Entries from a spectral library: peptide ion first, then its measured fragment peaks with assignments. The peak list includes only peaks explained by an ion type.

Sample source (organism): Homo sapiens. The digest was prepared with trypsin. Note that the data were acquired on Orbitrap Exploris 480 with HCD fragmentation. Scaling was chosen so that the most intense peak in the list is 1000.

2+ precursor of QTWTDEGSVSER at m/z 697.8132
158.092=21 [y1-NH3],159.092=434 [imm(W)],
175.119=104 [y1],202.118=108 [a2],
212.103=159 [b2-H2O],213.087=66 [b2-NH3],
217.082=44 [int(TD)],230.113=164 [b2],
260.139=62 [int(TW-CO)],288.134=44 [int(TW)],
304.161=27 [y2],391.194=190 [y3],
398.182=52 [b3-H2O],399.167=69 [b3-NH3],
416.193=38 [b3],490.262=71 [y4],
500.215=73 [b4-NH3],574.254=29 [y10-H2O 2+],
574.746=23 [y10-NH3 2+],577.295=82 [y5],
583.258=27 [y10 2+],614.256=41 [b5-H2O],
624.778=27 [y11-H2O 2+],634.315=434 [y6],
688.807=1000 [precursor-H2O 2+],745.345=42 [y7-H2O],
763.358=317 [y7],860.373=38 [y8-H2O],
878.385=464 [y8],961.419=55 [y9-H2O],
979.432=636 [y9],1165.512=523 [y10],
1248.543=20 [y11-H2O],1266.555=58 [y11]
Certainty: firm

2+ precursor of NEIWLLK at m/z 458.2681
129.102=250 [y1-H2O],130.086=477 [y1-NH3],
147.113=598 [y1],159.092=366 [imm(W)],
216.098=718 [a2],226.082=233 [b2-H2O],
244.093=821 [b2],260.197=804 [y2],
373.281=356 [y3],413.256=238 [int(IWL)],
559.359=1000 [y4],672.445=725 [y5],
801.488=257 [y6]
Certainty: firm